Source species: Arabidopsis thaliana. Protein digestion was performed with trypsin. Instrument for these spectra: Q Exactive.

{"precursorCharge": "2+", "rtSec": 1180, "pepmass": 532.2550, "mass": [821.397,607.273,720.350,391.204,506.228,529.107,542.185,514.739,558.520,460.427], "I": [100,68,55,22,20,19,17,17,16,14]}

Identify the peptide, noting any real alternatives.
NQTITDDTR
Match confidence: 0.99

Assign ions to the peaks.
[(506.23, "y4"), (607.27, "y5"), (720.35, "y6"), (821.40, "y7")]

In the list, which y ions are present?
y4, y5, y6 and y7.

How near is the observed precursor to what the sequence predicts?
The deviation from the calculated m/z of 532.2544 is +1.2 ppm.

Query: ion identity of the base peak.
mz=821.397; ion=y7; description=the last 7 residues (TITDDTR), charge 1+